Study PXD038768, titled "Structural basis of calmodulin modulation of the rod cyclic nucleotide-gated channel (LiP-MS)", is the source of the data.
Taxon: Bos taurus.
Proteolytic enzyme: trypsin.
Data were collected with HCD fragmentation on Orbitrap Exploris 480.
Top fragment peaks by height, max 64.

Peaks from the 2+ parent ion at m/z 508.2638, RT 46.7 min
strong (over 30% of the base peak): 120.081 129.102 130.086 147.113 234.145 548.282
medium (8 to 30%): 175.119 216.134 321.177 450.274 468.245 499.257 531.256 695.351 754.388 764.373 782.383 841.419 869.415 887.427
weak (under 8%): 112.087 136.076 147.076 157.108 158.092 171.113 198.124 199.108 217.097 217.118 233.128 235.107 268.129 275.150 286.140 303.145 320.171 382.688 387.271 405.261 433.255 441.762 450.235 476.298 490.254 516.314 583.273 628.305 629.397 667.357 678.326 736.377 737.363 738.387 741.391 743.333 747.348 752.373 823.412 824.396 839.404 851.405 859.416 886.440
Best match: RYLDFSSK
Estimated confidence: near certain
Calculated monoisotopic mass: 1014.5134 Da; Mass error: -0.4 ppm; Backbone bonds with an ion: 7 of 7; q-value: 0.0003; Neutral mass: 1014.513 Da; Residues the ladder does not order: none
Labelled peaks: 147.113 -> y1 +K, 234.145 -> y2 +S, 321.177 -> y3 +S, 468.245 -> y4 +F, 583.273 -> y5 +D, 859.416 -> y7 +YL, 320.171 -> b2 +RY, 433.255 -> b3 +L, 548.282 -> b4 +D, 695.351 -> b5 +F, 782.383 -> b6 +S, 869.415 -> b7 +S, 129.102 -> y1-H2O, 130.086 -> y1-NH3, 216.134 -> y2-H2O, 217.118 -> y2-NH3, 450.235 -> y4-H2O, 303.145 -> b2-NH3, 531.256 -> b4-NH3, 678.326 -> b5-NH3, 764.373 -> b6-H2O, 382.688 -> b6-H2O++, 851.405 -> b7-H2O, 405.261 -> a3, 667.357 -> a5, 754.388 -> a6, 841.419 -> a7, 499.257 -> p-H2O++, 217.097 -> internal-FS-H2O, 235.107 -> internal-FS, 112.087 -> imm R-NH3, 120.081 -> imm F, 136.076 -> imm Y